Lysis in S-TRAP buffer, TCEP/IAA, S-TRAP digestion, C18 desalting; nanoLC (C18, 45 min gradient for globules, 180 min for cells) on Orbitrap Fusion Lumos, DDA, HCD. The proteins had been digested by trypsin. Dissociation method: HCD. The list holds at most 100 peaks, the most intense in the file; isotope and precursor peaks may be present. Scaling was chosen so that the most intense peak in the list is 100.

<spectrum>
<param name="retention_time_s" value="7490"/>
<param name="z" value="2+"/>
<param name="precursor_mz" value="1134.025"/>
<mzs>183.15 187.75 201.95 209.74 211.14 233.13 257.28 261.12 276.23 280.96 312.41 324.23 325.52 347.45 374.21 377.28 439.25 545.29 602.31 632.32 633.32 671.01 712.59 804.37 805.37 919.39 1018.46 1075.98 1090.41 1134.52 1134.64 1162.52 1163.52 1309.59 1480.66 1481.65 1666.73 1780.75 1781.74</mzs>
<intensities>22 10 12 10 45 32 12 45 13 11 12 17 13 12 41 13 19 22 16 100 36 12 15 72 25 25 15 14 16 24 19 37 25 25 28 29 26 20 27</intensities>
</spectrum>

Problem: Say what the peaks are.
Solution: 545.29 is y5 | 632.32 is y6 | 804.37 is y8 | 919.39 is y9 | 1018.46 is y10 | 1162.52 is y12 | 1309.59 is y13 | 1480.66 is y15 | 1780.75 is y18 | 261.12 is b2 | 374.21 is b3 | 602.31 is b5 | 233.13 is a2 | 183.15 is internal-PL-CO | 211.14 is internal-PL | 324.23 is internal-PLI | 439.25 is internal-PLID | 633.32 is y6 isotope | 805.37 is y8 isotope | 1163.52 is y12 isotope | 1481.65 is y15 isotope | 1781.74 is y18 isotope

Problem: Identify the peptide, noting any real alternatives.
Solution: YPLIDGQGNFGSVDGDSPAAMR (prob. 99%)